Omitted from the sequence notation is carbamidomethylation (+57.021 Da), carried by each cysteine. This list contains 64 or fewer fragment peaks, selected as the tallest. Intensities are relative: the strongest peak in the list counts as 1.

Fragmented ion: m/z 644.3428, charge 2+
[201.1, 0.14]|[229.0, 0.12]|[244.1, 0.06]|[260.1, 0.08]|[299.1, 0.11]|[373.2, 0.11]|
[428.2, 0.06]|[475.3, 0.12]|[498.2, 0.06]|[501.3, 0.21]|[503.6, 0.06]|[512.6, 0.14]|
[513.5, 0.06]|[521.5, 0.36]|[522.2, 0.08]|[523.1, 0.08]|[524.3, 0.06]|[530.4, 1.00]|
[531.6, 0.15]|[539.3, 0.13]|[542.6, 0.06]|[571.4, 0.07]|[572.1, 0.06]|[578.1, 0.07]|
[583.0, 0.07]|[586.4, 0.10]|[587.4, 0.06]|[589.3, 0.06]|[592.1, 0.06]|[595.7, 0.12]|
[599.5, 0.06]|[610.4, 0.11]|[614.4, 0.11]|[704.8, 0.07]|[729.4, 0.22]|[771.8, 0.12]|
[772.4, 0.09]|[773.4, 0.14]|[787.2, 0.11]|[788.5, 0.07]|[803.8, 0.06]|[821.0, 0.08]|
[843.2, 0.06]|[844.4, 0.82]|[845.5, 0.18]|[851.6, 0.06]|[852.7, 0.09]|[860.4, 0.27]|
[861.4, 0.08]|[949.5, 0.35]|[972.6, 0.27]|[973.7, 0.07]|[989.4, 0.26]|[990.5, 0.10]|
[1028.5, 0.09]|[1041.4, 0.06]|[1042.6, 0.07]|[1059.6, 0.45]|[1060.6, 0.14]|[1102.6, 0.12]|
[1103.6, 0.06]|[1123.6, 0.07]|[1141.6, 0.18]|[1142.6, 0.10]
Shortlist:
  DLSQDDIQLLK	high, 99%
PTMs: none
Share of listed intensity explained: 53%
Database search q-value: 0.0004
Protein: Helicase/UvrB N-terminal domain-containing protein (mhp331, Q600X2)
Protein positions: 230-240
Order not fixed by the main ion series: D1-L2
Matched peaks: a2 201.1, b2 229.0, y2 260.1, y3 373.2, y4 501.3, y9-H2O++ 521.5, y9++ 530.4, y5 614.4, y6 729.4, b7 787.2, y7 844.4, y7 isotope 845.5, y8 972.6, y8 isotope 973.7, b9 1028.5, y9 1059.6, y9 isotope 1060.6, b10-H2O 1123.6, b10 1141.6, b10 isotope 1142.6

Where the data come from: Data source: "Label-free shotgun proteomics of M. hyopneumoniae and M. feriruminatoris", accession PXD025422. The study's record names Mesomycoplasma hyopneumoniae 232 and Mycoplasma feriruminatoris. Sample conditions: strain: 232; material: cells; medium: Hayflick medium without glucose with 0.5% sodium pyruvate; time: 48 h growth. The proteins had been digested by trypsin. Mass spectrometer: LTQ Orbitrap Velos. Fragmentation method: CID. Low-resolution MS/MS; allow 0.5 m/z on fragment masses.